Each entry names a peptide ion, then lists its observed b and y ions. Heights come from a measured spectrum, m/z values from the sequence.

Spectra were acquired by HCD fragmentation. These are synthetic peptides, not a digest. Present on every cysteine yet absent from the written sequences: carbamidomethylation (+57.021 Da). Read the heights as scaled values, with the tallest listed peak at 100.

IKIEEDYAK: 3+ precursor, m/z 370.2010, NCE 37
147.113 91 y1
218.150 100 y2
242.186 24 b2
355.270 10 b3
381.213 53 y3
484.313 2 b4
496.240 23 y4
625.283 11 y5
754.325 16 y6
867.409 9 y7

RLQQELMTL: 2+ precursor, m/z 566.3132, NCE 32
132.102 78 y1
233.150 58 y2
328.180 18 b5^2
364.190 7 y3
398.251 9 b3
500.766 17 b8^2
526.310 12 b4
655.352 83 b5
768.436 100 b6
899.477 100 b7
1000.524 32 b8

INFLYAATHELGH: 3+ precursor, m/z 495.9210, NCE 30
156.077 32 y1
213.098 18 y2
228.134 61 b2
296.646 11 y5^2
326.182 15 y3
347.169 8 y6^2
375.203 41 b3
382.688 21 y7^2
418.206 37 y8^2
455.225 14 y4
499.738 100 y9^2
556.280 29 y10^2
592.284 24 y5
629.814 27 y11^2
686.836 16 y12^2
693.331 28 y6
764.369 42 y7
835.406 57 y8
998.469 57 y9
1111.553 12 y10

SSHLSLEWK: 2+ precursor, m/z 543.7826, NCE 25
147.113 10 y1
175.071 2 b2
312.130 23 b3
333.192 35 y2
425.214 14 b4
456.751 100 y7^2
462.235 3 y3
500.267 14 y8^2
512.246 4 b5
575.319 4 y4
625.330 4 b6
662.351 32 y5
754.373 30 b7
775.435 33 y6
912.494 7 y7
940.452 8 b8

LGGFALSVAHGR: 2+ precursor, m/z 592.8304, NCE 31
171.113 10 b2
175.119 11 y1
228.134 21 b3
232.140 16 y2
313.672 3 y6^2
369.199 18 y3
370.214 6 y7^2
375.203 7 b4
405.733 11 y8^2
440.236 33 y4
446.240 21 b5
479.267 10 y9^2
507.778 17 y10^2
536.288 23 y11^2
539.305 27 y5
559.324 5 b6
626.337 100 y6
646.356 1 b7
739.421 66 y7
810.458 57 y8
953.520 2 b10
957.526 5 y9
1014.548 7 y10
1071.569 14 y11

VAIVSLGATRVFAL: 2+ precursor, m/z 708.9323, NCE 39
132.102 9 y1
171.113 85 b2
203.139 12 y2
284.197 75 b3
350.207 2 y3
383.265 5 b4
470.297 4 b5
605.377 8 y5
643.385 1 b13^2
706.425 12 y6
777.462 16 y7
834.483 100 y8
947.567 32 y9
968.589 9 b10
1034.599 98 y10
1067.657 3 b11
1133.668 46 y11
1214.726 2 b12
1246.752 8 y12
1317.789 3 y13

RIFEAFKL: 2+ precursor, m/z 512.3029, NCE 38
132.102 14 y1
260.197 31 y2
270.192 5 b2
417.261 12 b3
546.303 91 b4
617.341 100 b5
764.409 57 b6
892.504 8 b7